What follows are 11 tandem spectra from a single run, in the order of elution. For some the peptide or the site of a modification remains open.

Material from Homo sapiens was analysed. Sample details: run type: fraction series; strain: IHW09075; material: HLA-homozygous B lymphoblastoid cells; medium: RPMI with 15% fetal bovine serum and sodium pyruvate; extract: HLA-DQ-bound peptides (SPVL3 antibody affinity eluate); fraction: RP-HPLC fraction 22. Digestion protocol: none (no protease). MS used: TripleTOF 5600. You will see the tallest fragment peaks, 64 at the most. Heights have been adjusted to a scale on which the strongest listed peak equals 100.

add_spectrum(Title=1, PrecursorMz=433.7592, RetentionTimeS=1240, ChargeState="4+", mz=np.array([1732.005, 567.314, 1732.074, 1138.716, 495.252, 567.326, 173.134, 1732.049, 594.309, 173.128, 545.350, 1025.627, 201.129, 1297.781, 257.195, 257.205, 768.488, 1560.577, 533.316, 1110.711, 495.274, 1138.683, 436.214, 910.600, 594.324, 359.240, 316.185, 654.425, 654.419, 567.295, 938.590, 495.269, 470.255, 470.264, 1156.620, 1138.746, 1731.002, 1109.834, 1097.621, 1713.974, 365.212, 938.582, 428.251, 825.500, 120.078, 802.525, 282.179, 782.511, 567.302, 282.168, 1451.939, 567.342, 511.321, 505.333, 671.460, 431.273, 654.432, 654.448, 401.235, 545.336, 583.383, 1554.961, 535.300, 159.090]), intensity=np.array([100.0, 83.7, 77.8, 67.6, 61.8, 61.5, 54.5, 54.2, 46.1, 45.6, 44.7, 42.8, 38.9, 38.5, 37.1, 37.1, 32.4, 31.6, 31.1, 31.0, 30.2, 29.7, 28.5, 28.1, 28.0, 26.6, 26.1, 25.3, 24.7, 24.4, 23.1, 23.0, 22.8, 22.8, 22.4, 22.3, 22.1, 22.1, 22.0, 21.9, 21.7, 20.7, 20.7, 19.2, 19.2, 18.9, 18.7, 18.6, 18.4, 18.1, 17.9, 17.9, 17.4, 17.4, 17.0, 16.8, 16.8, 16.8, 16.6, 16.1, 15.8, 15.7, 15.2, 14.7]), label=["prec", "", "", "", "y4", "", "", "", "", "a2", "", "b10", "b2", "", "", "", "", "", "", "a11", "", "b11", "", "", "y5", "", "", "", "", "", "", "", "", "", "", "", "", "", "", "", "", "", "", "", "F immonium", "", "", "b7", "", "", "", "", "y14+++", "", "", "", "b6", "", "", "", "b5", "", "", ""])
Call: SILRLAKADGIVSKNF
Certainty: probable, 90%

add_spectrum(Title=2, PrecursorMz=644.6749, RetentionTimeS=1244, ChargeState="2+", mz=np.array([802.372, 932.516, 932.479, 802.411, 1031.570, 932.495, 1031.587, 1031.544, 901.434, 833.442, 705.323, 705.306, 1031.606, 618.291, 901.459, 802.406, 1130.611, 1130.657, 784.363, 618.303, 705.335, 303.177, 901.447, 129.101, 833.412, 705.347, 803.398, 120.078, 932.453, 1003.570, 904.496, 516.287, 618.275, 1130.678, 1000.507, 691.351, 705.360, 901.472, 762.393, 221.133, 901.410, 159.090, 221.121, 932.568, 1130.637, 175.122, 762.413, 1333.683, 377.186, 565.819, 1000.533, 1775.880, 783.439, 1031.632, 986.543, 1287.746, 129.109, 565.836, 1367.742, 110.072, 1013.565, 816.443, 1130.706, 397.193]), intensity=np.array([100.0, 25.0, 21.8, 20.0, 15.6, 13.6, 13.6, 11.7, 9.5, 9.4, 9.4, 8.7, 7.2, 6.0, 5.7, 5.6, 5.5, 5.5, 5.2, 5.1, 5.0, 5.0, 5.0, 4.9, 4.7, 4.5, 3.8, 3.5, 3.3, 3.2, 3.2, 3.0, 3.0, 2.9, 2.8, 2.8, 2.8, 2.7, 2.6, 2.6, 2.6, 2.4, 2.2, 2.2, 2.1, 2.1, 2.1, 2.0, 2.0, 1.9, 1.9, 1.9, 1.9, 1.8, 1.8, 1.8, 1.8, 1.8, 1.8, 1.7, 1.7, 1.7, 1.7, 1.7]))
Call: no confident match

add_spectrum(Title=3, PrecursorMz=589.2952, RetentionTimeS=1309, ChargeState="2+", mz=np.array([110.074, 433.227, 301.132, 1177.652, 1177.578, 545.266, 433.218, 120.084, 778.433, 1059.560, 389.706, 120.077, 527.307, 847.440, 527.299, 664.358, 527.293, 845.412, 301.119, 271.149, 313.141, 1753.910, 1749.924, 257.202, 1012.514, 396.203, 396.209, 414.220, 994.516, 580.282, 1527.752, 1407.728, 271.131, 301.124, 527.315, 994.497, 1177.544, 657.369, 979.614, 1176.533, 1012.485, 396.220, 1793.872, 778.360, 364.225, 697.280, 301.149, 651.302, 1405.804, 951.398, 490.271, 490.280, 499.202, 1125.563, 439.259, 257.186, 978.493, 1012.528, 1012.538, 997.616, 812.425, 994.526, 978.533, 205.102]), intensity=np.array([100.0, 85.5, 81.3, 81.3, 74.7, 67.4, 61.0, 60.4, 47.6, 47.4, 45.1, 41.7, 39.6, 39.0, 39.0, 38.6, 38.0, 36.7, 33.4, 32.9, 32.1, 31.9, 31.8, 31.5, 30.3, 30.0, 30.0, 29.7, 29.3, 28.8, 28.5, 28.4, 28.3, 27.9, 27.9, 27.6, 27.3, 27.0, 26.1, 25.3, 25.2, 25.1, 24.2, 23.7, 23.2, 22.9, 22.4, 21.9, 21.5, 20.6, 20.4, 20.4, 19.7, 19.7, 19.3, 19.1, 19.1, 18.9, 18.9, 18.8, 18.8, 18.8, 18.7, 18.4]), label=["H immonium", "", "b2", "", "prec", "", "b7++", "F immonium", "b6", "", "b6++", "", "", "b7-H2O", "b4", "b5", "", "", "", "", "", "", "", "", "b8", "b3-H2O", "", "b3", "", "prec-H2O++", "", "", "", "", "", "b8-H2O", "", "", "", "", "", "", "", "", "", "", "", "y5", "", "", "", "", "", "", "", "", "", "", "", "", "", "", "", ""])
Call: HYILHNSFF
Certainty: secure, 98%

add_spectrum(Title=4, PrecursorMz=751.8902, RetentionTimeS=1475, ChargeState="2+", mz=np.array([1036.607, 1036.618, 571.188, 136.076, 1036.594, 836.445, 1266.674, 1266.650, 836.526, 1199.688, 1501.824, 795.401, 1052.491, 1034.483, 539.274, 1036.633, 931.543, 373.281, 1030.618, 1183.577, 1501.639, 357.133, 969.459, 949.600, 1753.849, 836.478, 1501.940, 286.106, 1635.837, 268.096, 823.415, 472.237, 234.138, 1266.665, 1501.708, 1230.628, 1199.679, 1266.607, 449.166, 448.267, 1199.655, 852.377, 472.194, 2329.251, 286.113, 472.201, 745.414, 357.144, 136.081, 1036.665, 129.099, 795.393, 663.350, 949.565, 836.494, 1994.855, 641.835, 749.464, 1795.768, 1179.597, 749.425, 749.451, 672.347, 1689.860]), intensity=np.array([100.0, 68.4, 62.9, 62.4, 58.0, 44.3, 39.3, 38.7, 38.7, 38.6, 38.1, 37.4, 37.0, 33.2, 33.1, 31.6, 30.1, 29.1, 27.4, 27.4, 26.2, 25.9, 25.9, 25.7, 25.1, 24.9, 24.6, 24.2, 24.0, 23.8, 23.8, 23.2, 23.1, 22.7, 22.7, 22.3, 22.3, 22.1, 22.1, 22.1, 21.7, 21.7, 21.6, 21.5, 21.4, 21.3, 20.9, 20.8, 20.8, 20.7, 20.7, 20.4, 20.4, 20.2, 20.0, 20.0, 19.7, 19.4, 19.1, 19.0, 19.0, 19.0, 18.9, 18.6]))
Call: unknown

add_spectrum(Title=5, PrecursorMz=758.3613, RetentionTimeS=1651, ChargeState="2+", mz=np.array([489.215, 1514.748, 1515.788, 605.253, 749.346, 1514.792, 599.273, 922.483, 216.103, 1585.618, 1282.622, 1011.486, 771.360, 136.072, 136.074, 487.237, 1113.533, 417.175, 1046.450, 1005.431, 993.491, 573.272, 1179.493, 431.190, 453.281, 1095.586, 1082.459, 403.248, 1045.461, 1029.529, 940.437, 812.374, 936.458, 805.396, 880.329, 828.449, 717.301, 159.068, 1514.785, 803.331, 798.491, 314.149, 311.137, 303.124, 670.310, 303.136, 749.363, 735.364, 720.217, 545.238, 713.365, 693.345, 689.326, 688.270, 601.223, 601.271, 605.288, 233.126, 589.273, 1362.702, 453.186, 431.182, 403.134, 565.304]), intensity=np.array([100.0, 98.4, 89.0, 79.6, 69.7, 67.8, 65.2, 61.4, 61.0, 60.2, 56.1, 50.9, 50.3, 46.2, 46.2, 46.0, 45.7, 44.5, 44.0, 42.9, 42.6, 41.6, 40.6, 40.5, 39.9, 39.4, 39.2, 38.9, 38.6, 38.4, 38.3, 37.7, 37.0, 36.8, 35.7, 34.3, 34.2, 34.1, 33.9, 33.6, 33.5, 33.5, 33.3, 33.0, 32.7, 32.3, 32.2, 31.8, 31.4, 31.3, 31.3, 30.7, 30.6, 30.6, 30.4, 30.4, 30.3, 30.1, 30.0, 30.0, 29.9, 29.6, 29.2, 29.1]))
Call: unidentified

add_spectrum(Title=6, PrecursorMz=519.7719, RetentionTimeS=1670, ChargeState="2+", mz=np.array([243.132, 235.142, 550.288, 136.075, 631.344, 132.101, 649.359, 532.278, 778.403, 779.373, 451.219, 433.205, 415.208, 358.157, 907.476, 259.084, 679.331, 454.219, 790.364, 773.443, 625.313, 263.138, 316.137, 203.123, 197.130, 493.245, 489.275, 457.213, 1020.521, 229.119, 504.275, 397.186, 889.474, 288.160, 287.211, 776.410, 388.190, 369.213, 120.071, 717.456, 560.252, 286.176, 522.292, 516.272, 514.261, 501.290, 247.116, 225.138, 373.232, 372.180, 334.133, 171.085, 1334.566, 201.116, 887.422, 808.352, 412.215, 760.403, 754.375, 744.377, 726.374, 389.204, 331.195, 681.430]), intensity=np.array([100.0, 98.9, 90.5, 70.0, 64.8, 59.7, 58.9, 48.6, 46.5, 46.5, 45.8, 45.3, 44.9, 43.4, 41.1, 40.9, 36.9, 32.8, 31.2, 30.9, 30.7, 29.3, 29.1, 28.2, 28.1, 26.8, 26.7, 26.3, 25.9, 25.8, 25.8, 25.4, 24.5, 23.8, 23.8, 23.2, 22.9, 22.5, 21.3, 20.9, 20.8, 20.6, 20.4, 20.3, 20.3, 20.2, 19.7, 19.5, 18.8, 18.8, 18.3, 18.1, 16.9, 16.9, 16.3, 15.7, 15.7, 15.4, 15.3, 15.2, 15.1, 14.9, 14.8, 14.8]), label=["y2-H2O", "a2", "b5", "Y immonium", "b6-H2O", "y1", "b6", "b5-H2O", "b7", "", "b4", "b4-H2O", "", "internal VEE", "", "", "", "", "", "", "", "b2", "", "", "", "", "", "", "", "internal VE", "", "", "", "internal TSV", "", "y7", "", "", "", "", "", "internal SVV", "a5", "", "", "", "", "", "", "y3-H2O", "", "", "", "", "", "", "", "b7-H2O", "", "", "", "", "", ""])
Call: VYTSVVEEL
Certainty: probable, 95%

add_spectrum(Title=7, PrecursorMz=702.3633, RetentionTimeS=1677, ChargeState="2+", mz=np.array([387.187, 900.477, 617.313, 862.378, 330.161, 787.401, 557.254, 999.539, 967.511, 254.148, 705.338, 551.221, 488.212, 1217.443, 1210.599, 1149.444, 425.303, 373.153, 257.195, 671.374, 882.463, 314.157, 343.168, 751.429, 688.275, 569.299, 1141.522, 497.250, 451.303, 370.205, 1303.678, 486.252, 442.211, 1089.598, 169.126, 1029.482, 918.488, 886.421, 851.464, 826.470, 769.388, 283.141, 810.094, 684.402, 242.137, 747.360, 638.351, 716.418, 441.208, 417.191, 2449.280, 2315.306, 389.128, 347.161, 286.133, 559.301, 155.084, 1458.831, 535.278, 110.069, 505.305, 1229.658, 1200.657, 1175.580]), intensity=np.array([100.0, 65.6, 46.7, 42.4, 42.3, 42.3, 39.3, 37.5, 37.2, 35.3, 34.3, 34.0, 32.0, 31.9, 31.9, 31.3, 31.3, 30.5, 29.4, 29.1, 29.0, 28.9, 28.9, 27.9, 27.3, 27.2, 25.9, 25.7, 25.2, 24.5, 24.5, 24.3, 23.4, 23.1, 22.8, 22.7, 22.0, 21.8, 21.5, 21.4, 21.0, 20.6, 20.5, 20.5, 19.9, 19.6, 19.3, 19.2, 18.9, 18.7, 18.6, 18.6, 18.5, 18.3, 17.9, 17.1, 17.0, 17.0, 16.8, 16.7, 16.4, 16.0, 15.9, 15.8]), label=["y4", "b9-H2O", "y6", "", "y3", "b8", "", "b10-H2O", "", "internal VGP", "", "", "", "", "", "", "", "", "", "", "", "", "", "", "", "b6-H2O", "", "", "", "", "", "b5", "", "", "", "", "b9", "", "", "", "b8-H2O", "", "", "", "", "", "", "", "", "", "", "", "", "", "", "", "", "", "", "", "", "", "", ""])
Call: IVDTGTSLMVGPVD
Certainty: probable, 90%

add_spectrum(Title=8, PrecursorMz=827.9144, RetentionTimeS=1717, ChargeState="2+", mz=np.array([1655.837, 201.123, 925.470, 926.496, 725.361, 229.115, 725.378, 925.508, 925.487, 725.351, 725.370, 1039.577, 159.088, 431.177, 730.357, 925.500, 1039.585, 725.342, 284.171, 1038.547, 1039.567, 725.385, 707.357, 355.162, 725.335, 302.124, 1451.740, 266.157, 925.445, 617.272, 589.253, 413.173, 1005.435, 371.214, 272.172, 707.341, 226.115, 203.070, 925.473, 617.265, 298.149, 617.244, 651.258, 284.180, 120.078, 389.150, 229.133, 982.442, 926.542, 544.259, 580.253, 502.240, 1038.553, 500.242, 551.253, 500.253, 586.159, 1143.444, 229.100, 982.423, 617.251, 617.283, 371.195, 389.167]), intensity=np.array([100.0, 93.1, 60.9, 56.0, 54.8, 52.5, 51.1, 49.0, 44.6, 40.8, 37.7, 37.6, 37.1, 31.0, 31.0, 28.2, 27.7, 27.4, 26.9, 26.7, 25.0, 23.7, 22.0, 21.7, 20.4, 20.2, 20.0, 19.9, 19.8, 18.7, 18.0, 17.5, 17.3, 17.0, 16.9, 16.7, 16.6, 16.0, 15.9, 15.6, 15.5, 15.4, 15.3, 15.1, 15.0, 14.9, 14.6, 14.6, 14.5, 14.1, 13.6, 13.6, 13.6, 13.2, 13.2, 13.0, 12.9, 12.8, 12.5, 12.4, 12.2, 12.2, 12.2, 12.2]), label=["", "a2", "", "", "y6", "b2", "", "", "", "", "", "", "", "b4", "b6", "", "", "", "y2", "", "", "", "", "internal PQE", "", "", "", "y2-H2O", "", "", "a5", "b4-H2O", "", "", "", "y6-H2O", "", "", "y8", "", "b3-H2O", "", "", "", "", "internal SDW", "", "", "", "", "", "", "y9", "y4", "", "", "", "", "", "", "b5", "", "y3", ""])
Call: DLSDWLVTPQESHK
Certainty: secure, 99%

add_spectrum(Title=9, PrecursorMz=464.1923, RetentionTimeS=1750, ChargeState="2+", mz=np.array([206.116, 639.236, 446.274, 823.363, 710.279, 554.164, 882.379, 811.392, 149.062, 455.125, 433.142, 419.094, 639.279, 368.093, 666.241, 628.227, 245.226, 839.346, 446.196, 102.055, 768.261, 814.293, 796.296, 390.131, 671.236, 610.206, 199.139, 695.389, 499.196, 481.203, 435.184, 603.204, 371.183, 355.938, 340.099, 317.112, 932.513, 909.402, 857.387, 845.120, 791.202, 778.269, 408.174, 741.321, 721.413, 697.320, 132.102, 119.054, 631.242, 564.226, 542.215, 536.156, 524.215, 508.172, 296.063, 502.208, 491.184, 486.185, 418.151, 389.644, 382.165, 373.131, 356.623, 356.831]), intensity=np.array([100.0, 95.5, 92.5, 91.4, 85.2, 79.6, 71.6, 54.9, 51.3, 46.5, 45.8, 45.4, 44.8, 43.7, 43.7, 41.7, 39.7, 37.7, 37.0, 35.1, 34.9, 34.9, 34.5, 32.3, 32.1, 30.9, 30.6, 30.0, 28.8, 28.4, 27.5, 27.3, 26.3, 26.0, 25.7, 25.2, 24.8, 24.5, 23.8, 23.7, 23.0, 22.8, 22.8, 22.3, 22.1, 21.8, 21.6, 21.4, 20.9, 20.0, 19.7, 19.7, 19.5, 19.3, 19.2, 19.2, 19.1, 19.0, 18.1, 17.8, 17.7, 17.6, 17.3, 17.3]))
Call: unidentified

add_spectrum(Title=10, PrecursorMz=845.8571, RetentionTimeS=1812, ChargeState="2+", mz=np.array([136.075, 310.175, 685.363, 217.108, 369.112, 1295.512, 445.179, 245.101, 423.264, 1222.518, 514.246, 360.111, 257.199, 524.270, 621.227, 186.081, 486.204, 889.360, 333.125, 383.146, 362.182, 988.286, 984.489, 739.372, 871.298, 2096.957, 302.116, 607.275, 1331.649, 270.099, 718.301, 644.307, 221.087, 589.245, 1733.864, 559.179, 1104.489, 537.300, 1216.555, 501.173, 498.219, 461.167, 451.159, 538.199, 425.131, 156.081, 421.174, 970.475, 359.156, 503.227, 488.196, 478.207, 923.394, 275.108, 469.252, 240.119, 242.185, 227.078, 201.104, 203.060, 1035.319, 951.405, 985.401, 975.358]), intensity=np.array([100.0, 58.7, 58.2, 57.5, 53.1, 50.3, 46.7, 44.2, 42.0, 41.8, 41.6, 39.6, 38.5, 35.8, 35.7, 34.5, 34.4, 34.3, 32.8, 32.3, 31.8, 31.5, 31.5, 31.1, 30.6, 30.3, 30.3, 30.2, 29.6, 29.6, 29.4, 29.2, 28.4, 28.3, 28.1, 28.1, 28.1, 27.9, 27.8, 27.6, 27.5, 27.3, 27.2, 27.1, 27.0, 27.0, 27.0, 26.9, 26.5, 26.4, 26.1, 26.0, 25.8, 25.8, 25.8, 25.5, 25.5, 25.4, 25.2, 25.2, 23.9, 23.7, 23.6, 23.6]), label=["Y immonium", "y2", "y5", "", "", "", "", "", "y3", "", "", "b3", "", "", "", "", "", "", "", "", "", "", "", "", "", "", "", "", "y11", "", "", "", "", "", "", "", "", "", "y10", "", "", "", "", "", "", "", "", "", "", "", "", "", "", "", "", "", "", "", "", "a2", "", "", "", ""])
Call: DDEDEDSTVFDIKY
Certainty: probable, 90%

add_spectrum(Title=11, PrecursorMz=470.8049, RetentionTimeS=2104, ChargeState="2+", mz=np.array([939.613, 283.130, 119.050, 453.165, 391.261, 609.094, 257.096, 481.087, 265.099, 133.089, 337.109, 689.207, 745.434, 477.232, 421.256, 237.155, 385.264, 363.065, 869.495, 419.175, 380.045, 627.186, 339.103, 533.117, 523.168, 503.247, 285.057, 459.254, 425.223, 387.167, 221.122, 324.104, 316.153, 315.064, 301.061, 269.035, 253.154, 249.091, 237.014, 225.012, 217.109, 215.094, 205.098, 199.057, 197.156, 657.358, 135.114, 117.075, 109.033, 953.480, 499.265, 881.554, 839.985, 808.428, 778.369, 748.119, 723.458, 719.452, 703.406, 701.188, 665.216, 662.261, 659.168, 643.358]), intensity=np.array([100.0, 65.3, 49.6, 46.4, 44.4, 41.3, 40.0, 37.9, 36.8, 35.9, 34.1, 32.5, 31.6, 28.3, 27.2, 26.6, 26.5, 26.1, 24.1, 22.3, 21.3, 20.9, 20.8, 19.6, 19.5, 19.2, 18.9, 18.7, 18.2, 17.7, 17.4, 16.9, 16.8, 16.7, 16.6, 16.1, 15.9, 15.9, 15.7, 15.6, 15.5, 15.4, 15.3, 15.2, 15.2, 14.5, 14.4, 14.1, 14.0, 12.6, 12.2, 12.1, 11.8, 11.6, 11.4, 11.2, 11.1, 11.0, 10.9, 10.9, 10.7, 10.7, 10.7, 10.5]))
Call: unknown